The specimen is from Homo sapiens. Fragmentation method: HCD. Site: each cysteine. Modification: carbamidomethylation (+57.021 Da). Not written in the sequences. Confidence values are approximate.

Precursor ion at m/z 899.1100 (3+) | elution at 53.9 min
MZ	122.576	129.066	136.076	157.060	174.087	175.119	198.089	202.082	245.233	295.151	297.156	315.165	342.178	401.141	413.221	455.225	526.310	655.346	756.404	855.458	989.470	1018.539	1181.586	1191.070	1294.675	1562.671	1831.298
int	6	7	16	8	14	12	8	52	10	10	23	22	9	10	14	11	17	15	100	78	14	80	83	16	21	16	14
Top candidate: NSIGTINQQAMDQLYYVTELTHR
Reliability: 0.99
Next best: none in contention
Calculated monoisotopic mass: 2694.3072 Da
Error: +0.4 ppm
Share of listed intensity explained: 87%
From protein: Guanylate-binding protein 1 (GBP1, P32455)
Location: 129-151
Taxon: Homo sapiens
Order not shown by the fragments: N1-S2, G4-Q13, T21-H22
Peak identities: 136.076 Y immonium, 174.087 a2, 175.119 y1, 202.082 b2, 295.151 y2-NH3, 297.156 b3-H2O, 315.165 b3, 413.221 y3, 455.225 b5-H2O, 526.310 y4, 655.346 y5, 756.404 y6, 855.458 y7, 989.470 y16-H2O^2, 1018.539 y8, 1181.586 y9, 1191.070 y20^2, 1294.675 y10